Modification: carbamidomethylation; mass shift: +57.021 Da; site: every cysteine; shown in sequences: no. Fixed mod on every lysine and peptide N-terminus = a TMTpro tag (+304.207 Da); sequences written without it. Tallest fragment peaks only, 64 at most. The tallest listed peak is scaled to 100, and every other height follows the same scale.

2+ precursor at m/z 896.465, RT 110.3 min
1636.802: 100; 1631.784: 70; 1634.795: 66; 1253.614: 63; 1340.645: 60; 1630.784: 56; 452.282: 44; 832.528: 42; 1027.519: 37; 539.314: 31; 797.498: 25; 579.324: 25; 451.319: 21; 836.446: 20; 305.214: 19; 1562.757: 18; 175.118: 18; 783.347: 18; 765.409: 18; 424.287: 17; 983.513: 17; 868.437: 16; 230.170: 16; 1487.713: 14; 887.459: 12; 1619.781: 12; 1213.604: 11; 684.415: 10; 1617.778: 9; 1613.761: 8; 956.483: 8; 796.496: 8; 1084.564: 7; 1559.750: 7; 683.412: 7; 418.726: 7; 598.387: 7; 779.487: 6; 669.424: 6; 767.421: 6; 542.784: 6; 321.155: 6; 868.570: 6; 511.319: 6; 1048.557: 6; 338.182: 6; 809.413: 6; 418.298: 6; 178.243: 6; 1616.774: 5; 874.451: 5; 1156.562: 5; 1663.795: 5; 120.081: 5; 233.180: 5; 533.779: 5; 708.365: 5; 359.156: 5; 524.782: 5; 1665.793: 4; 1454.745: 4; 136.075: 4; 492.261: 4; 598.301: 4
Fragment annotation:
y1: 175.12
y2: 338.18
y4: 579.32
y5: 708.37
y6: 809.41
y7: 956.48
y8: 1027.52
y9: 1156.56
y10: 1253.61
y11: 1340.65
b1: 452.28
b2: 539.31
b4: 765.41
b5: 836.45
b6: 983.51
b7: 1084.56
b8: 1213.60
b10: 1454.75
y2-NH3: 321.16
a1: 424.29
a2: 511.32
p-H2O++: 887.46
int(TEQ): 359.16
imm F: 120.08
imm Y: 136.08
whole tag: 305.21
Top hit: FSPEAFTEQLYR [99%]
Mods: only the fixed ones; Bond coverage: 10 of 11; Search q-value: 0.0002; From protein: Alpha-1,3/1,6-mannosyltransferase ALG2 (ALG2, Q9H553); Location: 398-409; Organism: Homo sapiens; Neutral mass: 1790.915 Da; Order not shown by the fragments: Q9-L10

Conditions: The sample was sourced from Homo sapiens. The sample: strain: GSC456; material: glioblastoma stem cells; health: glioblastoma; fraction: 04. Enzyme: trypsin. Acquired on Orbitrap Fusion Lumos with HCD.